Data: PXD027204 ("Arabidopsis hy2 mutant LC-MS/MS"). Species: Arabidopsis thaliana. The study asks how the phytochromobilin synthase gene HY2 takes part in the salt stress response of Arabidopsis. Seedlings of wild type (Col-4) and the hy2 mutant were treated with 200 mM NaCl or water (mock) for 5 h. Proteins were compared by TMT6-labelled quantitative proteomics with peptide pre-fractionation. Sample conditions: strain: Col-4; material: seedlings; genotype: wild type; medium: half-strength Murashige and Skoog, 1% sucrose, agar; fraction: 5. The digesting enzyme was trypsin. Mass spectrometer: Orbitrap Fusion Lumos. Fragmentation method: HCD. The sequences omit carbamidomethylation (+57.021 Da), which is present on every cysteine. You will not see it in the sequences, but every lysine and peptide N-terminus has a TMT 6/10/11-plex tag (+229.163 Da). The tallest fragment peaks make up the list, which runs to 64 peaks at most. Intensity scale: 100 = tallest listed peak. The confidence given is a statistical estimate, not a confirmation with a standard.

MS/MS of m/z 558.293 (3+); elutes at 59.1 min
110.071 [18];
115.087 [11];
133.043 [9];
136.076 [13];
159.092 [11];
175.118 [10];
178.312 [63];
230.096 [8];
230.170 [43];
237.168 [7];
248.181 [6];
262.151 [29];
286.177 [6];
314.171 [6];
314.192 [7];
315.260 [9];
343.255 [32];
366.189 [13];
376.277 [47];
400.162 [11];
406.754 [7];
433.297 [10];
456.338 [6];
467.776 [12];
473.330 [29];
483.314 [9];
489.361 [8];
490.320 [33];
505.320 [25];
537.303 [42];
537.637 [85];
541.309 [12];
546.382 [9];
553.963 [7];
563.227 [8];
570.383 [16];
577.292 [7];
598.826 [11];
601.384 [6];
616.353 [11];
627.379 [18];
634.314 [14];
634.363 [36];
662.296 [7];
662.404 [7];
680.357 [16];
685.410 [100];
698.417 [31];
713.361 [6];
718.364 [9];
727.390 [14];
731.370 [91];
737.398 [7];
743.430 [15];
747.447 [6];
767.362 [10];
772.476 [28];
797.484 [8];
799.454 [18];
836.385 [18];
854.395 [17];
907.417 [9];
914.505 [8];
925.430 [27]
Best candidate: LLNDPCPGSLDSR
Chance of being right: 99%
Molecular formula: C67[13C]4H118N19[15N]O24S
Matched intensity: 31%
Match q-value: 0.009
Order not fixed by the main ion series: P5-C6, S9-D11
Peaks accounted for: [(133.043, "immonium C(cam)"), (175.118, "y_1"), (230.170, "intact tag"), (262.151, "y_2"), (315.260, "a_1"), (343.255, "b_1"), (366.189, "y_7²⁺"), (456.338, "b_2"), (570.383, "b_3"), (577.292, "y_5"), (634.314, "y_6"), (685.410, "b_4"), (713.361, "y_7-H2O"), (731.370, "y_7")]
Probably mixed in: FCTESAIEEK, 3+, precursor 557.96. Ions: y_1 376.277, y_2 505.320, y_3 634.363, y_4 747.447, b_4 767.362, b_5 854.395, b_6 925.430